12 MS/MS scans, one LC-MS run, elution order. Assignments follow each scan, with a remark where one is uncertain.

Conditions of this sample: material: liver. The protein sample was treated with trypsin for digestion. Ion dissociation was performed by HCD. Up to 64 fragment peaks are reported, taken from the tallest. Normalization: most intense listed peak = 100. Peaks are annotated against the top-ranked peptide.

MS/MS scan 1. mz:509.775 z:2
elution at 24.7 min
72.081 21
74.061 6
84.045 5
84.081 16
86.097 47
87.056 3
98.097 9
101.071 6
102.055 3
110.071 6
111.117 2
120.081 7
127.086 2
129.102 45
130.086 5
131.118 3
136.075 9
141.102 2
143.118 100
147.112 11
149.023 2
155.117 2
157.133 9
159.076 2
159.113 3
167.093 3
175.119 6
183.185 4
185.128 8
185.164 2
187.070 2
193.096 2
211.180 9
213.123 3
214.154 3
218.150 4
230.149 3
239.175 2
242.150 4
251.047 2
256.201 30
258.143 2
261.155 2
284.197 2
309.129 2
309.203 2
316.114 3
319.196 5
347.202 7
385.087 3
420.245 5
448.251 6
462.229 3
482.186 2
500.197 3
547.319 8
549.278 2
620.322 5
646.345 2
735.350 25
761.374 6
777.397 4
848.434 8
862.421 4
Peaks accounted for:
ion	m/z
y1 +K	147.11
y2 +A	218.15
y3 +T	319.20
y4 +T	420.25
y6 +AE	620.32
y7 +D	735.35
y8 +I	848.43
b2 +[Carbamidomethyl]-LI	284.20
y1-H2O	129.10
y1-NH3	130.09
a1	143.12
a2	256.20
int. DA-CO	159.08
int. DA	187.07
int. DAE	316.11
imm. T	74.06
imm. E-H2O	84.05
imm. K-NH3	84.08
imm. L/I	86.10
imm. E	102.06
Best match: [Carbamidomethyl]-LIDAETTAK (90%)
Calculated monoisotopic mass: 1017.5342 Da
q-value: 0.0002

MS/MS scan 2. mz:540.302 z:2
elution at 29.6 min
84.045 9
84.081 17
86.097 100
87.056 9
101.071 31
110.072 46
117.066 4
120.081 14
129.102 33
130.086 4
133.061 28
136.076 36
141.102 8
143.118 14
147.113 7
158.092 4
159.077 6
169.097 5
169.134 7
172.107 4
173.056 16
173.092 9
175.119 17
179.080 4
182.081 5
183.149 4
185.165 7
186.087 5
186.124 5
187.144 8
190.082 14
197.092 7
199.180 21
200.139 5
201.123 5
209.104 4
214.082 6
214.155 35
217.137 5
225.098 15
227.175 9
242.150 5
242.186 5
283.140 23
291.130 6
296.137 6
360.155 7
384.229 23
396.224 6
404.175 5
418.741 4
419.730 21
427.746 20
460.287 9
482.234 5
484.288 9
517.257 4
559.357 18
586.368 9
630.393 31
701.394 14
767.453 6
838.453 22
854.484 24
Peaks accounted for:
ion	m/z
y1 +R	175.12
y5	586.37
y6 +D	701.39
y7 +H	838.45
y7++	419.73
b2 +[Carbamidomethyl]-AL	242.15
y1-NH3	158.09
a1	101.07
a2	214.16
imm. Q-NH3	84.05
imm. L/I	86.10
imm. H	110.07
Best match: [Carbamidomethyl]-ALHDQLGLR (45%)

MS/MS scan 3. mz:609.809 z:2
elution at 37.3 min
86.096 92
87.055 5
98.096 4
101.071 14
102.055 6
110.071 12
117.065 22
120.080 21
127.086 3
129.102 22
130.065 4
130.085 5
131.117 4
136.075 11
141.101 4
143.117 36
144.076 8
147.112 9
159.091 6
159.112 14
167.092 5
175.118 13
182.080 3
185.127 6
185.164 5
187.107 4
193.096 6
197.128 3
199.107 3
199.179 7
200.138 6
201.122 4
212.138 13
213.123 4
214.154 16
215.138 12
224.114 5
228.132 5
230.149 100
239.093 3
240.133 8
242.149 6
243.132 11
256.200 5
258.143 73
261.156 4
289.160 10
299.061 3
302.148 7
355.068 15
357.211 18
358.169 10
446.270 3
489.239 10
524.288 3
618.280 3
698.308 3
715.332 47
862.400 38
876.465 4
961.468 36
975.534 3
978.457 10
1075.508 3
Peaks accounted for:
ion	m/z
y1 +R	175.12
y2 +N	289.16
y4 +AE	489.24
y5 +E	618.28
y6 +P	715.33
y6++	358.17
y7 +F	862.40
y8 +V	961.47
b2 +[Carbamidomethyl]-SL	258.14
b3 +V	357.21
y6-NH3	698.31
b2-H2O	240.13
a1	117.07
a2	230.15
imm. L/I	86.10
imm. N	87.06
imm. E	102.06
imm. F	120.08
Best match: [Carbamidomethyl]-SLVFPEAENR (60%)

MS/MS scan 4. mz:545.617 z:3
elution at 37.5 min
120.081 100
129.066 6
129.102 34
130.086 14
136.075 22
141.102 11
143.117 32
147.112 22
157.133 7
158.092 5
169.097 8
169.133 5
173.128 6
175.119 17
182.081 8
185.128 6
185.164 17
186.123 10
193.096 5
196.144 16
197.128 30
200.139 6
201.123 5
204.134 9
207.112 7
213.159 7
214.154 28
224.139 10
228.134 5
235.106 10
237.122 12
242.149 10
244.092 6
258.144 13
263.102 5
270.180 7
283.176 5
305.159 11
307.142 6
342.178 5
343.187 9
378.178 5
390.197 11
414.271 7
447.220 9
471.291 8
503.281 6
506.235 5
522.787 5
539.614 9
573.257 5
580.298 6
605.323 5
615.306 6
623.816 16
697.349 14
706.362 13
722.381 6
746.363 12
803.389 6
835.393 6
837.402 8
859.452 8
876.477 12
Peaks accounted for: no ion series assigned
Best match: no reliable match

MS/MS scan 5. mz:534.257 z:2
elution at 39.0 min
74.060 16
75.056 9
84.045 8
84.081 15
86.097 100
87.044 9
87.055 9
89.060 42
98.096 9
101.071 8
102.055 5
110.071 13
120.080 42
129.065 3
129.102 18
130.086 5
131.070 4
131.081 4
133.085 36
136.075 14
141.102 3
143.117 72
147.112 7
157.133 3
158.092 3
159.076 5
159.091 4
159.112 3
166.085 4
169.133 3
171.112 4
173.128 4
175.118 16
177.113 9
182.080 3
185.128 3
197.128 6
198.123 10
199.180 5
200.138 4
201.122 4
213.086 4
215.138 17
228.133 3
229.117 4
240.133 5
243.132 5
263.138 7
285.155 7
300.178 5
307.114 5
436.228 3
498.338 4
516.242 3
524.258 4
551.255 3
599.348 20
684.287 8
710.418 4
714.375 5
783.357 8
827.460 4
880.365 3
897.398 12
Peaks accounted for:
ion	m/z
y1 +R	175.12
y3 +YW	524.26
y4 +C[Carbamidomethyl]	684.29
y5 +V	783.36
y6 +N	897.40
b1 +[Carbamidomethyl]-I	171.11
b2 +N	285.16
y1-NH3	158.09
y6-NH3	880.37
a1	143.12
imm. L/I	86.10
imm. N	87.06
imm. Y	136.08
imm. W	159.09
Best match: [Carbamidomethyl]-INVC[Carbamidomethyl]YWR (75%)

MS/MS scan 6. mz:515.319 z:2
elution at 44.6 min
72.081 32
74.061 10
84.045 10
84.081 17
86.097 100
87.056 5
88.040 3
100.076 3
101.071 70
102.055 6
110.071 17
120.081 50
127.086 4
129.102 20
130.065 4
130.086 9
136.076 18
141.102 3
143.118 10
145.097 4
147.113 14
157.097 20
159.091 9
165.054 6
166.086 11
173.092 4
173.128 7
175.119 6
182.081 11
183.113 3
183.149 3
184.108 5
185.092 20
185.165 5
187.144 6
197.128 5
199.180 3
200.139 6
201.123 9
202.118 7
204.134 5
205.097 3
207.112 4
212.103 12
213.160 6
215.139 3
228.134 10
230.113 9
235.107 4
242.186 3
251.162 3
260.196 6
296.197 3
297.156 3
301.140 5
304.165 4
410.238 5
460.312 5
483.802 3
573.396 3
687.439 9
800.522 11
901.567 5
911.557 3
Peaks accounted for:
ion	m/z
y1 +K	147.11
y2 +L	260.20
y4 +SL	460.31
y5 +L	573.40
y6 +N	687.44
y7 +L	800.52
y8 +T	901.57
b2 +[Carbamidomethyl]-AT	230.11
y1-H2O	129.10
y1-NH3	130.09
y2-H2O	242.19
b2-H2O	212.10
a1	101.07
a2	202.12
imm. T	74.06
imm. K-NH3	84.08
imm. L/I	86.10
imm. N	87.06
Best match: [Carbamidomethyl]-ATLNLSLLK (90%)
Calculated monoisotopic mass: 1028.6230 Da
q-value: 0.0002

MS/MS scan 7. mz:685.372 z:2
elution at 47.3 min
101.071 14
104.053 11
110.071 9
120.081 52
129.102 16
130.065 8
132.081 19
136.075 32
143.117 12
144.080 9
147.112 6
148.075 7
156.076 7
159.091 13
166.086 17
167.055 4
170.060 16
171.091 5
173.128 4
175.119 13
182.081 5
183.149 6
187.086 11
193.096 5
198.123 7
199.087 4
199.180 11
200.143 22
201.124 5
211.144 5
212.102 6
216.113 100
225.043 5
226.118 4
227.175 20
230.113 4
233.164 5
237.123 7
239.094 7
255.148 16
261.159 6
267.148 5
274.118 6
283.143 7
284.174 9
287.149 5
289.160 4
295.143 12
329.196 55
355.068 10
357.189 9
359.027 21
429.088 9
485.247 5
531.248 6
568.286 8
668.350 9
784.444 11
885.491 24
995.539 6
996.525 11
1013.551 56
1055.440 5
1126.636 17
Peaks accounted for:
ion	m/z
y1 +R	175.12
y2 +N	289.16
y6	784.44
y7 +T	885.49
y8 +Q	1013.55
y9 +I	1126.64
b2 +[Carbamidomethyl]-WI	357.19
b3 +Q	485.25
y8-H2O	995.54
y8-NH3	996.53
b4-H2O	568.29
a1	216.11
a2	329.20
int. TV-CO	173.13
int. PI-CO	183.15
int. TV	201.12
int. PI	211.14
int. QT-H2O	212.10
int. QT	230.11
imm. Q	101.07
imm. W	159.09
Best match: [Carbamidomethyl]-WIQTVPIWNR (75%)

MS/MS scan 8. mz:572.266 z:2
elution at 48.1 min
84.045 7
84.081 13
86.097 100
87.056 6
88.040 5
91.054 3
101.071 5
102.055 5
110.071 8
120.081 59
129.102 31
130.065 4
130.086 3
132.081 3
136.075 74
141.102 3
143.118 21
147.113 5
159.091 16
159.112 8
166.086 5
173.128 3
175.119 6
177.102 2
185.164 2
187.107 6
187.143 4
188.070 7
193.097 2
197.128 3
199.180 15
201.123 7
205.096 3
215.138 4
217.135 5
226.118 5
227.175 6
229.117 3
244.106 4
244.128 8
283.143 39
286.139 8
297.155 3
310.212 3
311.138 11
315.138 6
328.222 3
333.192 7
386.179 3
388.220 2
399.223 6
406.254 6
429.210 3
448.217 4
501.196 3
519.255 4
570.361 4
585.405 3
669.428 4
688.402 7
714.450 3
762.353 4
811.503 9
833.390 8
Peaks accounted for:
ion	m/z
y1 +W	205.10
y2 +K	333.19
y3 +D	448.22
y4 +A	519.26
y6 +GW	762.35
y7 +A	833.39
b2 +YF	311.14
a2	283.14
int. AGWA	386.18
imm. K-NH3	84.08
imm. D	88.04
imm. F	120.08
imm. Y	136.08
imm. W	159.09
Best match: YFAGWADKW (80%)

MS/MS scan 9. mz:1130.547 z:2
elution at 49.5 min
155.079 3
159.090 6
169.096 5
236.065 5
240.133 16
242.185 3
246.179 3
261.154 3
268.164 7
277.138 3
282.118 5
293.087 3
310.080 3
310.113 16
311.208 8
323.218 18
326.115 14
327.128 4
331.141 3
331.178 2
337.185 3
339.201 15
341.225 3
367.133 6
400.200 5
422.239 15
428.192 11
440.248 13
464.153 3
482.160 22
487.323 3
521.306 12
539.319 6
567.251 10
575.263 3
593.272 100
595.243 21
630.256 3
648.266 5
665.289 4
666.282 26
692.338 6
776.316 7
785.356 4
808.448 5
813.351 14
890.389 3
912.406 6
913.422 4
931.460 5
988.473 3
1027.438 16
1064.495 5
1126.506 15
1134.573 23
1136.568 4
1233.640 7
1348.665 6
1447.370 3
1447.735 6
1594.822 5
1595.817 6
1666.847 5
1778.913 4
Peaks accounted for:
ion	m/z
y2 +VK	246.18
y4 +QI	487.32
y7 +SSF	808.45
y10 +PND	1134.57
y11 +V	1233.64
y12 +D	1348.67
y13 +V	1447.74
y14 +F	1594.82
y16 +LA	1778.91
b2 +[Carbamidomethyl]-DH	310.11
b3 +G	367.13
b4 +D	482.16
b5 +L	595.24
b6 +A	666.28
b7 +F	813.35
b8 +V	912.41
b9 +D	1027.44
b10 +V	1126.51
b4-H2O	464.15
b6-H2O	648.27
a2	282.12
a5	567.25
a7	785.36
int. PND	327.13
y14 M+1	1595.82
Best match: [Carbamidomethyl]-DHGDLAFVDVPNDSSFQIVK (65%) / DH[Carbamidomethyl]GDLAFVDVPNDSSFQIVK (10%)
These differ only in where the modification sits.

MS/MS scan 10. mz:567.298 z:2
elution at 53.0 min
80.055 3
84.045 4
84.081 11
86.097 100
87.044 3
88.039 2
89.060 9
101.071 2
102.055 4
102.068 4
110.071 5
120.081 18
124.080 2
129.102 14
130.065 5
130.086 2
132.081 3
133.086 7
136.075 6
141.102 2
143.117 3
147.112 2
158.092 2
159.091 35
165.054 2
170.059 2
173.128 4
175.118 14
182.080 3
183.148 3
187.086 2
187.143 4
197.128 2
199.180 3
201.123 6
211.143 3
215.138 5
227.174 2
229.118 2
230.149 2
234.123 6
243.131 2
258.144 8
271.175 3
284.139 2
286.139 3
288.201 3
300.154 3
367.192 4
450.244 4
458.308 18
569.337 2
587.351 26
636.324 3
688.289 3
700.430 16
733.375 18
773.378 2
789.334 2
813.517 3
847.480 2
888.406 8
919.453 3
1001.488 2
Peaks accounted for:
ion	m/z
y1 +R	175.12
y3 +FQ	450.24
y4 +W	636.32
y5 +P	733.38
y5++	367.19
y6 +W	919.45
b2 +LT	215.14
y1-NH3	158.09
b2-H2O	197.13
a2	187.14
int. WP	284.14
imm. Q-NH3	84.05
imm. L/I	86.10
imm. Q	101.07
imm. F	120.08
imm. W	159.09
Best match: LTWPWFQR (98%)
Calculated monoisotopic mass: 1132.5818 Da
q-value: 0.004

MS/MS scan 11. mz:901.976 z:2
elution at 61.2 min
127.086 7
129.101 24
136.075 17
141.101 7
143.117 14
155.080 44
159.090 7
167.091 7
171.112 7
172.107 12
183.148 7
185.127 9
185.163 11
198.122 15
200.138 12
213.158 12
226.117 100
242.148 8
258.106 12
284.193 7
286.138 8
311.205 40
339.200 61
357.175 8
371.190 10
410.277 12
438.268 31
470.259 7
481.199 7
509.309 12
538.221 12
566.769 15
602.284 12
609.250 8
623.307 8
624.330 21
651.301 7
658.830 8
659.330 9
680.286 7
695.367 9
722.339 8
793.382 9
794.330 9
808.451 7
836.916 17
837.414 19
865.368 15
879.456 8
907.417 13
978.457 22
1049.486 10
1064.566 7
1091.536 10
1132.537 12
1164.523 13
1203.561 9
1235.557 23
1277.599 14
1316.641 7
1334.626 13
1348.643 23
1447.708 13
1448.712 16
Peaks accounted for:
ion	m/z
y5	651.30
b2 +AV	171.11
b3 +A	242.15
b4 +D	357.18
y1-H2O	129.10
y11-NH3++	623.31
a2	143.12
Best match: AVADAIRTSLGPK[Carbamidomethyl]GM[Oxidation]DK (15%) / AVADAIRTSLGPKGM[Oxidation]D[Carbamidomethyl]K (15%)
These differ only in where the modification sits.

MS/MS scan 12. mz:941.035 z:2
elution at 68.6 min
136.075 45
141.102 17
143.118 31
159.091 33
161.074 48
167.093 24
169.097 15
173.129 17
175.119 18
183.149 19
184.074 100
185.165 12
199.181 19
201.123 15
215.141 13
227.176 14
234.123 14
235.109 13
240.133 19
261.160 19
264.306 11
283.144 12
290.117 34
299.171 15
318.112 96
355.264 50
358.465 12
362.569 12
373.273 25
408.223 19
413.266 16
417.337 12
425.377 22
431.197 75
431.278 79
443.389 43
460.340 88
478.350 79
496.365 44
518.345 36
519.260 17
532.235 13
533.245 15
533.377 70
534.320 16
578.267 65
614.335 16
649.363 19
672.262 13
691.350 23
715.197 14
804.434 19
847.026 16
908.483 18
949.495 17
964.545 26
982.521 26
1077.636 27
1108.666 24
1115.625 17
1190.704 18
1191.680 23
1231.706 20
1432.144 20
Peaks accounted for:
ion	m/z
y3 +NFK	408.22
y5 +LQ	649.36
y8 +TTI	964.55
y9 +L	1077.64
y10 +I	1190.70
b2 +[Carbamidomethyl]-ME	318.11
b3 +L	431.20
b4 +F	578.27
b5 +L	691.35
b6 +I	804.43
y4-NH3	519.26
a1	161.07
a2	290.12
Best match: [Carbamidomethyl]-MELFLILTTILQNFK (75%)